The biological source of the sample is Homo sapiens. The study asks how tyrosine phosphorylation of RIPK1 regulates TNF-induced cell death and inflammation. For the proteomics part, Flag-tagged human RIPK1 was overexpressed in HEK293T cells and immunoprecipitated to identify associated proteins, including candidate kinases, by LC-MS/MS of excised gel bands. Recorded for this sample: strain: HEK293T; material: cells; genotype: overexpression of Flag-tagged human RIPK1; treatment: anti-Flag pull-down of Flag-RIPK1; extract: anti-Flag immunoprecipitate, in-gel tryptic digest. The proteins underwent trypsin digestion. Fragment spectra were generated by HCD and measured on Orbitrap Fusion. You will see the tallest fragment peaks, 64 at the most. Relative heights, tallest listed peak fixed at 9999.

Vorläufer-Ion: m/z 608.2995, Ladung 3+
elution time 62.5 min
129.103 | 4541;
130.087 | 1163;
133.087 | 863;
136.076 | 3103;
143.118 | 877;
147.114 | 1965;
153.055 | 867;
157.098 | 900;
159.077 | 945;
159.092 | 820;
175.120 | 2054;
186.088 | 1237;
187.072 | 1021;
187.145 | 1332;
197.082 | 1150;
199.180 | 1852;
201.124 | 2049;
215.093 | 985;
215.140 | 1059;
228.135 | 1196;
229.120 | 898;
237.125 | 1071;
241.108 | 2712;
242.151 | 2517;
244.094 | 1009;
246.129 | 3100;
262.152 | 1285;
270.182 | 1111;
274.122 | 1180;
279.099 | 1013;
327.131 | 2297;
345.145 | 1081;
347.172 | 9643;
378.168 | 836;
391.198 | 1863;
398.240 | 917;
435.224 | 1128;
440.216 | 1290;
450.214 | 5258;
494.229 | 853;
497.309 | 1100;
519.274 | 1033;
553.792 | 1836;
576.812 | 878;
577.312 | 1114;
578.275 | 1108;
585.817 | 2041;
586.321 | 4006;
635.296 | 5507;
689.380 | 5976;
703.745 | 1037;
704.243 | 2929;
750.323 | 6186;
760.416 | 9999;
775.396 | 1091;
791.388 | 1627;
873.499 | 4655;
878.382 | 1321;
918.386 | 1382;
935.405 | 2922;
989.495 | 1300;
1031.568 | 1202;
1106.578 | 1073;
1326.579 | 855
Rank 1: GVIQVYDLGQDGQGMSR
Probability: 99%
Modifications: none | Molecular formula: C76H123N23O27S | Mass error: +4.8 ppm | Cleavages seen: 13 of 16 | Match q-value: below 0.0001 | From protein: Nuclear pore complex protein Nup155 (NUP155, O75694) | Position in protein: 298-314 | Species: Homo sapiens
Assigned peaks:
- 129.103: a2
- 136.076: imm Y
- 157.098: b2
- 175.120: y1
- 262.152: y2
- 270.182: b3
- 378.168: VYD internal
- 391.198: QVY internal
- 398.240: b4
- 450.214: y4
- 497.309: b5
- 578.275: y5
- 635.296: y6
- 750.323: y7
- 775.396: b7
- 878.382: y8
- 918.386: y9-NH3
- 935.405: y9
- 1326.579: y12